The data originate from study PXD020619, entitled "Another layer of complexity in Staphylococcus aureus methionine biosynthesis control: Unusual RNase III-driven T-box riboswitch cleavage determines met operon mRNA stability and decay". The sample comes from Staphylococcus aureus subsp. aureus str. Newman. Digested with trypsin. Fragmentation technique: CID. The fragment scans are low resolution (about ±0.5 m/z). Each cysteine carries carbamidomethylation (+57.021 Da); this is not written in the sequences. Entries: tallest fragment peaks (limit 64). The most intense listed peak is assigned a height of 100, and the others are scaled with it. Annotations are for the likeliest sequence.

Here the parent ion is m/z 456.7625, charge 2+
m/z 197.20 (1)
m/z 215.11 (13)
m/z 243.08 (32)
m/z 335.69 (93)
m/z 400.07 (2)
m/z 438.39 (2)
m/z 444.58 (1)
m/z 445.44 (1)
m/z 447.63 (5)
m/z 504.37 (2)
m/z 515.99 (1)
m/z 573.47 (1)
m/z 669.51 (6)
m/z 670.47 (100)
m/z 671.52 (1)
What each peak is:
ion	m/z
y6	670.47
y6++	335.69
b2 +IE	243.08
a2	215.11
parent-H2O++	447.63
y6 13C	671.52
Top hit: IEPGAFIR[Label:13C(6)15N(4)]
Estimated confidence: 0.99
PTMs: a heavy SILAC label on R8 | Share of listed intensity explained: 93% | Backbone bonds with an ion: 1 of 7 | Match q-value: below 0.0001 | Protein match: 2,3,4,5-tetrahydropyridine-2,6-dicarboxylate N-acetyltransferase (dapH, A6QGU8) | Position in protein: 95-102 | Measured neutral mass: 911.510 Da | Order not fixed by the main ion series: I1-E2, P3-R8